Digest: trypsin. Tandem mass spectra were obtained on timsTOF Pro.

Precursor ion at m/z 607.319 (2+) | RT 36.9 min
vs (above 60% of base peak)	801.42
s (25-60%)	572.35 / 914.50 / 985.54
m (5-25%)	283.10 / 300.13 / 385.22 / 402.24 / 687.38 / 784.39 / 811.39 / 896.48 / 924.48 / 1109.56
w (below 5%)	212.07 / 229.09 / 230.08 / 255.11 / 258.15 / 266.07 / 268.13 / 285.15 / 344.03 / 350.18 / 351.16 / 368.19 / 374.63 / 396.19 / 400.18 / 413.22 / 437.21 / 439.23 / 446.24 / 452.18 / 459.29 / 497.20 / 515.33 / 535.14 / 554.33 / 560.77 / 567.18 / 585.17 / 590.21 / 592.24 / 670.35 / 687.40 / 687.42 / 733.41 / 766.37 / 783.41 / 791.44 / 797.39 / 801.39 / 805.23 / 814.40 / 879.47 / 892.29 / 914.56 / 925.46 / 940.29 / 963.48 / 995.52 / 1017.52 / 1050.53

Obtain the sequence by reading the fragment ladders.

The precursor at m/z 607.319 with charge 2+ has a neutral mass of 1212.623 Da.

y ladder (C-terminus first), start = water + proton (19.018):
y ion 402.24: +383.22 = residues not identified by this step
y ion 515.33: +113.09 = L/I
y ion 572.35: +57.02 = G
y ion 687.38: +115.03 = D
y ion 801.42: +114.04 = N
y ion 914.50: +113.08 = L/I
y ion 985.54: +71.04 = A
From the last y ion to the intact peptide (MH+): 228.09 = a gap, perhaps M + P, or N + N

Take a proton (1.007) as the start and read the b series from the N-terminus:
b2 229.09: +228.08 = a gap, perhaps M + P, or N + N
b3 300.13: +71.04 = A

Result: <228.08>ALNDGL<383.22>, incomplete where a mass is shown. Mass does not tell L from I, so L stands for either.

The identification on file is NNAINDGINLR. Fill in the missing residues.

228.08: NN, 228.086 by calculation
383.22: NLR, 383.228 by calculation
Total: 1212.621 Da calculated, 1212.623 Da from the precursor.

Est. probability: 0.99
Peak labels: y3 = 402.24; y4 = 515.33; y5 = 572.35; y6 = 687.38; y7 = 801.42; y8 = 914.50; y9 = 985.54; b2 = 229.09; b3 = 300.13; y3-17 = 385.22; y6-17 = 670.35; y7-18 = 783.41; y7-17 = 784.39; b2-17 = 212.07; b3-17 = 283.10; b4-17 = 396.19; int ND = 230.08; int GIN = 285.15; int INDG = 400.18